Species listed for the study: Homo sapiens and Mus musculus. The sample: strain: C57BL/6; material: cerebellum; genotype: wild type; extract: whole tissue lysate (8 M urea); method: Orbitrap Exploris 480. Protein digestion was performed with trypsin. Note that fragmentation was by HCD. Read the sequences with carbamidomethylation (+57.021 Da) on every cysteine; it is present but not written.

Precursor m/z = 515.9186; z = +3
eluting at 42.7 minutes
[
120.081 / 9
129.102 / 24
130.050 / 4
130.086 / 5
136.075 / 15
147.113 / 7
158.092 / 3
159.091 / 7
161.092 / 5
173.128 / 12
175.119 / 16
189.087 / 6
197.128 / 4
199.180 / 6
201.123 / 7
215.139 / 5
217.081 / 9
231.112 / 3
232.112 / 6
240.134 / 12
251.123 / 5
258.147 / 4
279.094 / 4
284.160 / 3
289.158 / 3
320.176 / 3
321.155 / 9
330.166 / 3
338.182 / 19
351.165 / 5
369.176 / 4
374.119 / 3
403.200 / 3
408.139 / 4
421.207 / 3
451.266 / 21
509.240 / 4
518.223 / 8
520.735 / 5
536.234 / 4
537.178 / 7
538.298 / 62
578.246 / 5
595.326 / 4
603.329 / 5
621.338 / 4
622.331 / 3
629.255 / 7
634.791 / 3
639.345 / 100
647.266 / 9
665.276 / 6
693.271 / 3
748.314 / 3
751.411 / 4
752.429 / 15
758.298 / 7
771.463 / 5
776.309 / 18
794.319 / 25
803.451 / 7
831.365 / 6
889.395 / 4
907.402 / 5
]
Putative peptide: EKYDEEITSLYR
Reliability: 99%
PTMs: none; Chemical formula: C68H104N16O25; Matched intensity: 69%; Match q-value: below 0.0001; Neutral mass: 1544.734 Da; Order not shown by the fragments: E1-K2
Fragment ions:
136.075: Imm-Y
158.092: y1-NH3
161.092: internal TS-CO
173.128: internal SL-CO
175.119: y1
189.087: internal TS
197.128: internal IT-H2O
201.123: internal SL
215.139: internal IT
240.134: b2-H2O
258.147: b2
320.176: y5^2+
321.155: y2-NH3
338.182: y2
374.119: internal DEE
403.200: b3-H2O
408.139: internal YDE
421.207: b3
451.266: y3
518.223: b4-H2O
536.234: b4
538.298: y4
621.338: y5-H2O
639.345: y5
647.266: b5-H2O
665.276: b5
752.429: y6
776.309: b6-H2O
794.319: b6
889.395: b7-H2O
907.402: b7